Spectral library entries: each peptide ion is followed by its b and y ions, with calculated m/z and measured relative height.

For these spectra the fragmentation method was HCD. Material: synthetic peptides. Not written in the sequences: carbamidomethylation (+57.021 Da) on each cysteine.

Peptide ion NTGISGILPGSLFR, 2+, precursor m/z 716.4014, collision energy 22
175.12 -> 21 (y1)
216.10 -> 224 (b2)
273.12 -> 300 (b3)
322.19 -> 24 (y2)
386.20 -> 359 (b4)
435.27 -> 15 (y3)
473.24 -> 141 (b5)
522.30 -> 9 (y4)
523.80 -> 15 (y10(2+))
530.26 -> 49 (b6)
579.32 -> 25 (y5)
580.35 -> 13 (y11(2+))
608.86 -> 55 (y12(2+))
643.34 -> 179 (b7)
659.38 -> 71 (y13(2+))
676.38 -> 999 (y6)
756.43 -> 253 (b8)
789.46 -> 556 (y7)
853.48 -> 10 (b9)
902.55 -> 114 (y8)
959.57 -> 371 (y9)
997.53 -> 11 (b11)
1046.60 -> 939 (y10)
1110.62 -> 14 (b12)
1159.68 -> 63 (y11)
1216.70 -> 156 (y12)
1257.68 -> 13 (b13)

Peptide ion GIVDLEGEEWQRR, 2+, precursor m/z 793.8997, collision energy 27
171.11 -> 31 (b2)
175.12 -> 134 (y1)
385.21 -> 53 (b4)
480.74 -> 381 (y7(2+))
601.80 -> 999 (y9(2+))
645.36 -> 134 (y4)
765.39 -> 33 (y12(2+))
774.40 -> 113 (y5)
960.46 -> 51 (y7)
1412.68 -> 51 (b12)

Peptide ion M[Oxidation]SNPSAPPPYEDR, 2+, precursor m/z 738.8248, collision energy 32
175.12 -> 73 (y1)
235.07 -> 414 (b2)
290.15 -> 43 (y2)
349.12 -> 269 (b3)
388.68 -> 33 (y6(2+))
419.19 -> 11 (y3)
437.21 -> 116 (y7(2+))
446.17 -> 18 (b4)
472.73 -> 8 (y8(2+))
533.20 -> 21 (b5)
564.77 -> 40 (y10(2+))
582.25 -> 10 (y4)
604.24 -> 41 (b6)
679.30 -> 67 (y5)
776.36 -> 140 (y6)
873.41 -> 999 (y7)
944.45 -> 146 (y8)
1031.48 -> 90 (y9)
1128.53 -> 589 (y10)
1242.57 -> 33 (y11)
1329.61 -> 11 (y12)

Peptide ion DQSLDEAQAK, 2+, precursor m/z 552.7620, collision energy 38
147.11 -> 828 (y1)
218.15 -> 214 (y2)
244.09 -> 774 (b2)
331.12 -> 147 (b3)
346.21 -> 169 (y3)
417.25 -> 173 (y4)
546.29 -> 227 (y5)
661.32 -> 835 (y6)
774.40 -> 431 (y7)
861.43 -> 999 (y8)

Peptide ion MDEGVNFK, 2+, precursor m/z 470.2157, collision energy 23
147.11 -> 23 (y1)
247.07 -> 450 (b2)
294.18 -> 56 (y2)
376.12 -> 96 (b3)
408.22 -> 118 (y3)
433.14 -> 12 (b4)
507.29 -> 42 (y4)
532.21 -> 9 (b5)
564.31 -> 307 (y5)
693.36 -> 697 (y6)
808.38 -> 999 (y7)

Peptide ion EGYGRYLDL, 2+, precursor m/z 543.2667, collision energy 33
132.10 -> 827 (y1)
187.07 -> 117 (b2)
247.13 -> 899 (y2)
563.26 -> 77 (b5)
679.38 -> 105 (y5)
726.32 -> 172 (b6)
736.40 -> 999 (y6)
839.40 -> 303 (b7)
899.46 -> 363 (y7)
954.43 -> 406 (b8)
956.48 -> 344 (y8)

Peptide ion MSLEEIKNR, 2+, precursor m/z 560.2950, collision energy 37
175.12 -> 273 (y1)
219.08 -> 333 (b2)
265.67 -> 19 (y4(2+))
289.16 -> 177 (y2)
330.20 -> 19 (y5(2+))
332.16 -> 61 (b3)
394.72 -> 124 (y6(2+))
417.26 -> 369 (y3)
451.26 -> 178 (y7(2+))
461.21 -> 33 (b4)
494.77 -> 244 (y8(2+))
530.34 -> 484 (y4)
590.25 -> 17 (b5)
659.38 -> 774 (y5)
788.43 -> 999 (y6)
901.51 -> 446 (y7)
945.47 -> 9 (b8)
988.54 -> 513 (y8)

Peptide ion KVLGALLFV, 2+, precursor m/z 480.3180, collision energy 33
118.09 -> 450 (y1)
228.17 -> 21 (b2)
265.15 -> 743 (y2)
341.25 -> 78 (b3)
378.24 -> 17 (y3)
398.28 -> 14 (b4)
469.31 -> 211 (b5)
582.40 -> 793 (b6)
695.48 -> 999 (b7)
842.55 -> 220 (b8)

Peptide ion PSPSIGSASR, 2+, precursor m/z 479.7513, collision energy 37
175.12 -> 326 (y1)
185.09 -> 766 (b2)
333.19 -> 66 (y3)
369.18 -> 62 (b4)
387.71 -> 378 (y8(2+))
420.22 -> 140 (y4)
431.22 -> 84 (y9(2+))
477.24 -> 897 (y5)
590.33 -> 548 (y6)
677.36 -> 883 (y7)
774.41 -> 999 (y8)
861.44 -> 447 (y9)

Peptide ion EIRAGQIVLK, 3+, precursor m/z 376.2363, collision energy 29
147.11 -> 999 (y1)
180.14 -> 55 (y3(2+))
260.20 -> 936 (y2)
359.27 -> 646 (y3)
442.79 -> 97 (y8(2+))
472.35 -> 296 (y4)
499.33 -> 50 (y9(2+))
600.41 -> 15 (y5)
655.35 -> 184 (b6)
768.44 -> 46 (b7)

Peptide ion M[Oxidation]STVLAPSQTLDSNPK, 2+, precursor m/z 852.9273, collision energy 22
235.07 -> 57 (b2)
244.17 -> 24 (y2)
336.12 -> 30 (b3)
358.21 -> 9 (y3)
435.19 -> 129 (b4)
445.24 -> 20 (y4)
543.77 -> 8 (y10(2+))
548.27 -> 191 (b5)
560.27 -> 13 (y5)
579.29 -> 12 (y11(2+))
619.31 -> 299 (b6)
635.84 -> 12 (y12(2+))
673.35 -> 4 (y6)
685.37 -> 4 (y13(2+))
716.36 -> 4 (b7)
735.89 -> 16 (y14(2+))
774.40 -> 16 (y7)
803.40 -> 4 (b8)
902.46 -> 10 (y8)
931.46 -> 10 (b9)
989.49 -> 13 (y9)
1032.50 -> 4 (b10)
1086.54 -> 999 (y10)
1145.59 -> 4 (b11)
1157.58 -> 429 (y11)
1260.61 -> 13 (b12)
1270.66 -> 263 (y12)
1369.73 -> 49 (y13)
1461.69 -> 12 (b14)
1470.78 -> 18 (y14)

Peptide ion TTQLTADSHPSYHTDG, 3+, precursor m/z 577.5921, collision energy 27
191.07 -> 39 (y2)
203.10 -> 468 (b2)
292.11 -> 97 (y3)
331.16 -> 140 (b3)
388.66 -> 68 (y7(2+))
429.17 -> 79 (y4)
444.25 -> 77 (b4)
457.19 -> 37 (y8(2+))
478.23 -> 24 (b9(2+))
500.71 -> 232 (y9(2+))
558.22 -> 178 (y10(2+))
592.24 -> 31 (y5)
593.74 -> 238 (y11(2+))
644.27 -> 925 (y12(2+))
679.27 -> 31 (y6)
700.81 -> 999 (y13(2+))
720.33 -> 16 (b13(2+))
764.84 -> 505 (y14(2+))
776.32 -> 499 (y7)
815.36 -> 67 (y15(2+))
913.38 -> 36 (y8)
1000.41 -> 57 (y9)
1115.44 -> 50 (y10)
1186.48 -> 51 (y11)
1287.52 -> 66 (y12)